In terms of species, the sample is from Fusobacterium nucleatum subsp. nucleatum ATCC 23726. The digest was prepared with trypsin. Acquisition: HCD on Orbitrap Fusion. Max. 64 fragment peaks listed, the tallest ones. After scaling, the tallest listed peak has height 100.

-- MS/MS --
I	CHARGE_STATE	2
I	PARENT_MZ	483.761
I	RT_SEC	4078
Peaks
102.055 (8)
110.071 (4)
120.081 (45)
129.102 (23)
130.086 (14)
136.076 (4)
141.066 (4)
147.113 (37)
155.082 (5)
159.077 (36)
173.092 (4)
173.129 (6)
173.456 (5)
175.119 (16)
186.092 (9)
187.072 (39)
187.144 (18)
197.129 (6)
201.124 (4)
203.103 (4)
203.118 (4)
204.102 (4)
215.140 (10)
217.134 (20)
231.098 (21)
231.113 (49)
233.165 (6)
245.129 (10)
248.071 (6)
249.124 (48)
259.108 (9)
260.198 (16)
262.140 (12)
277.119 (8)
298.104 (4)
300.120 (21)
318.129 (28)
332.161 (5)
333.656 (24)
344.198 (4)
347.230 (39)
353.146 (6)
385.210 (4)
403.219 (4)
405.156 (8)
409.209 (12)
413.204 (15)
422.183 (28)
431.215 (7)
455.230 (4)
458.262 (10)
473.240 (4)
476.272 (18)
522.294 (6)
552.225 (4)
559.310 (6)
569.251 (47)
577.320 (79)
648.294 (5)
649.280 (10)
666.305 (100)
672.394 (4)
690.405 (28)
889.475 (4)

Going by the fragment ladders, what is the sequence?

Charge 2+ and m/z 483.761 put the neutral mass of the precursor at 965.507 Da.

Reading the y ions from the C-terminus, with water plus a proton (19.018) as the start:
y1 147.113: +128.095 = K
y2 260.198: +113.085 = L/I
y3 347.230: +87.032 = S
y4 476.272: +129.042 = E
y5 577.320: +101.048 = T
y6 690.405: +113.085 = L/I
From the final y ion to the full peptide (MH+): 276.11 = a gap consistent with E + F

These steps get as far as <gap 276.11>LTESLK, leaving the gaps open. Each L may be isoleucine.

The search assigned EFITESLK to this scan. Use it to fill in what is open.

EF accounts for the 276.11 gap (calc. 276.111).
The peptide's calculated mass is 965.507 Da.

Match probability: 99%
Ions assigned: a1 (102.055); F immonium (120.081); y1-18 (129.102); y1-17 (130.086); y1 (147.113); a2 (249.124); b2-18 (259.108); y2 (260.198); b2 (277.119); int(TES-18) (300.120); int(TES) (318.129); y3 (347.230); int(ITES) (431.215); y4-18 (458.262); b4-18 (473.240); y4 (476.272); y5-18 (559.310); y5 (577.320); y6-18 (672.394); y6 (690.405)